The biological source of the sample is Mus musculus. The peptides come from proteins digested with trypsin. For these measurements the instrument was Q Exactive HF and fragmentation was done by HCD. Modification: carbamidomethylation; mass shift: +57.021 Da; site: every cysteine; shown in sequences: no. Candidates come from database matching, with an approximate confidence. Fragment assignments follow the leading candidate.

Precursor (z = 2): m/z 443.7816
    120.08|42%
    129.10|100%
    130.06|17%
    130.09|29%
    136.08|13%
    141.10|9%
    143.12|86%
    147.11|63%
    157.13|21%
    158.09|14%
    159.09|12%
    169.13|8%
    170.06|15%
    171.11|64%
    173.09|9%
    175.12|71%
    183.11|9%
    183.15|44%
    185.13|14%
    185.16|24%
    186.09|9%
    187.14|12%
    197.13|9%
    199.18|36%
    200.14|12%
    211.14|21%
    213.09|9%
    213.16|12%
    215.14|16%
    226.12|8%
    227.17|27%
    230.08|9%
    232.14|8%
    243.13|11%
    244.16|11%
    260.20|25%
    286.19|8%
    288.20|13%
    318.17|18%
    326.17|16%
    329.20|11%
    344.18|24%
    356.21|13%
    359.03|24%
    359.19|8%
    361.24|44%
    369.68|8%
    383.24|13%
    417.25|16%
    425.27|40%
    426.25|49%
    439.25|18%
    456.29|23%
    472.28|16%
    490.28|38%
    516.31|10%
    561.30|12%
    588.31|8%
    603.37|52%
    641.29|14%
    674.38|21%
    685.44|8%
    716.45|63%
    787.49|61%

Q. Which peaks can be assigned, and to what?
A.
y1 +K: 147.11
y2 +L: 260.20
y3 +T: 361.24
y4 +E: 490.28
y5 +I: 603.37
y6 +L: 716.45
y7 +A: 787.49
b2 +VA: 171.11
y1-H2O: 129.10
y1-NH3: 130.09
y4-H2O: 472.28
a2: 143.12
internal IET-H2O: 326.17
internal IET: 344.18
internal LIE: 356.21

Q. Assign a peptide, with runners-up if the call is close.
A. {"VALIETLK": "very high"}

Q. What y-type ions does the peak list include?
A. y1, y2, y3, y4, y5, y6 and y7.